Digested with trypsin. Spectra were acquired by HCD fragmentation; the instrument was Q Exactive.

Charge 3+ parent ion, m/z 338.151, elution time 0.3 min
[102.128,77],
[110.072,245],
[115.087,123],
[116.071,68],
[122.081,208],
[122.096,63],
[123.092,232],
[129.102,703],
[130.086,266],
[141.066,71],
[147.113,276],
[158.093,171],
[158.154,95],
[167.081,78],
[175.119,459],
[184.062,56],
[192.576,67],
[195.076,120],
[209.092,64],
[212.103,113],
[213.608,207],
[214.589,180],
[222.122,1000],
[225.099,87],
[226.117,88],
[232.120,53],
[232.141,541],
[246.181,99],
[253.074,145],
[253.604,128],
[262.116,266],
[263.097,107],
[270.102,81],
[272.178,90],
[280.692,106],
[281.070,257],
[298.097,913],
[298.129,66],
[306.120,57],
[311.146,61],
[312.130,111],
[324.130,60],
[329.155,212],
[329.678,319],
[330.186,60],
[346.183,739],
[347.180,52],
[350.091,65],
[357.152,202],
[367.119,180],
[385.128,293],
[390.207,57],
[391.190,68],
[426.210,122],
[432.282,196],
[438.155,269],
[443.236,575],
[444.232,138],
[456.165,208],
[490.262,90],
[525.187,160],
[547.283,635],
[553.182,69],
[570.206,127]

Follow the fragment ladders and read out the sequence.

Converting the precursor at m/z 338.151 (3+) to neutral mass gives 1011.431 Da.

y ladder from the C-terminus, baseline water + proton = 19.018:
y1 175.119: +156.101 = R
y2 232.141: +57.022 = G
y3 346.183: +114.042 = N
y4 443.236: +97.053 = P
From the end of the y ladder to the whole peptide (MH+): 569.20 = a stretch that the mass alone does not identify

b-ion ladder, read starting at the N-terminus, from a single proton (1.007):
b2 298.097: +297.090 = a gap that may be C(+57.02) + H (this step gives no order)
b3 385.128: +87.031 = S
b4 456.165: +71.037 = A
b5 570.206: +114.041 = N

So far the sequence reads [gap 297.090]SANPNGR, with masses in place of the unread parts.

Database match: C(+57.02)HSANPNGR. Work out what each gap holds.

C(+57.02)H accounts for the 297.090 gap (calc. 297.090).
Calculated mass 1011.430 Da; observed 1011.431 Da.

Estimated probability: 0.99
Explained peaks: imm. H (110.072), y1-NH3 (158.093), y1 (175.119), b3-H2O^2 (184.062), internal NP (212.103), y4-NH3^2 (213.608), y4^2 (222.122), internal HS (225.099), y2 (232.141), a2 (270.102), b2 (298.097), y3-NH3 (329.155), y3 (346.183), b3-H2O (367.119), b3 (385.128), y4-NH3 (426.210), b4-H2O (438.155), y4 (443.236), b4 (456.165), b5-NH3 (553.182), b5 (570.206)